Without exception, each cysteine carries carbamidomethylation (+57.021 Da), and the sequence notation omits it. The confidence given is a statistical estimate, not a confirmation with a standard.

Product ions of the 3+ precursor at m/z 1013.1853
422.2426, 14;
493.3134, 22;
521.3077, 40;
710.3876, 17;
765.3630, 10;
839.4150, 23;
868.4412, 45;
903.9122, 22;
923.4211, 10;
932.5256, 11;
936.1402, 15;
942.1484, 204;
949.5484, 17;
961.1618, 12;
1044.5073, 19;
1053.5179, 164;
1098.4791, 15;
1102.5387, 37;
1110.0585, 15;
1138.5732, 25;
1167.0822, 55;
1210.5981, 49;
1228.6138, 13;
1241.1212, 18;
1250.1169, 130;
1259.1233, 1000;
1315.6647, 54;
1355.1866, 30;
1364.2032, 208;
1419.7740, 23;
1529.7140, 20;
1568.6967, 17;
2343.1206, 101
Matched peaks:
m/z 949.5484: y8
m/z 1419.7740: y12
m/z 710.3876: y12++
m/z 868.4412: y15++
m/z 1053.5179: y19++
m/z 1110.0585: y20++
m/z 1138.5732: y21++
m/z 1167.0822: y22++
m/z 1210.5981: y23++
m/z 1259.1233: y24++
m/z 1315.6647: y25++
m/z 1364.2032: y26++
m/z 942.1484: y27+++
m/z 961.1618: y28+++
m/z 521.3077: b6
m/z 932.5256: b11
m/z 1044.5073: y19-H2O++
m/z 1250.1169: y24-H2O++
m/z 1355.1866: y26-H2O++
m/z 493.3134: a6
Candidate: VGGPPLPSGGLPGTDNSDQARDFSLALKDR (confidence 0.90)
Theoretical neutral mass: 3036.5265 Da | Mass error: +2.5 ppm | Matched intensity: 87% | Bonds covered: 13 of 29 | Order not shown by the fragments: V1-G2, P12-D15, N16-D18, Q19-D22, F23-R30

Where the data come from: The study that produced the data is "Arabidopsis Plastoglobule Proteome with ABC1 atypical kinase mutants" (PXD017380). Sample origin: Arabidopsis thaliana. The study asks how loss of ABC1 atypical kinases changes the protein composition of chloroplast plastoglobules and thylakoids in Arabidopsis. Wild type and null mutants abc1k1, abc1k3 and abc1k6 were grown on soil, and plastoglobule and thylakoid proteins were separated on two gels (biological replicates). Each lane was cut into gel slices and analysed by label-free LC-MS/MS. Digestion was done with trypsin. The instrument was Q Exactive.